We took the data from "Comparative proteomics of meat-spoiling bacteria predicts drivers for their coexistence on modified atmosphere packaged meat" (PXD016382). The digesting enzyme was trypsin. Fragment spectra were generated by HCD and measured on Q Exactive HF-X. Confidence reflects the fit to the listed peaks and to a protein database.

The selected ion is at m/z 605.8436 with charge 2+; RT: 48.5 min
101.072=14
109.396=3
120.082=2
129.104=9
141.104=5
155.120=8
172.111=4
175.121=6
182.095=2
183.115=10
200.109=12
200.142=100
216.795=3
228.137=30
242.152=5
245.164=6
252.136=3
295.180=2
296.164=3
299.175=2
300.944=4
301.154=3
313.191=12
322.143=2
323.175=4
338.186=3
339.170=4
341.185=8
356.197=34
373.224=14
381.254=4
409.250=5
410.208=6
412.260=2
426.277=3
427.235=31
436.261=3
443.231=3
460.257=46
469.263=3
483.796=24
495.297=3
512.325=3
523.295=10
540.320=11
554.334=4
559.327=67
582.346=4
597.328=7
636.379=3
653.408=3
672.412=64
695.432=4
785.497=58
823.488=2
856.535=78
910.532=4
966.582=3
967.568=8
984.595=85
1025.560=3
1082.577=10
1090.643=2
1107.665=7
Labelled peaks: y1 +R at 175.121 | y3 +FF at 469.263 | y4 +L at 582.346 | y5 +I at 695.432 | y6 +Q at 823.488 | y7 +S at 910.532 | y8 +D at 1025.560 | y9 +G at 1082.577 | b3 +KGD at 301.154 | parent-NH3++ at 597.328 | immonium Q at 101.072 | immonium F at 120.082
Call: KGDSQILFFR
Probability: 90%
Mods: none | Chemical formula: C56H87N15O15 | Precursor error: +18.2 ppm | Observed mass: 1209.673 Da | Residues whose order the peaks leave open: none
Another precursor seems to contribute: NIQALIVSPTR (2+, m/z 606.37): b2 at 228.137 | b3 at 356.197 | y3 at 373.224 | b4 at 427.235 | y4 at 460.257 | b5 at 540.320 | y5 at 559.327 | b6 at 653.408 | y6 at 672.412 | y7 at 785.497 | y8 at 856.535 | y9 at 984.595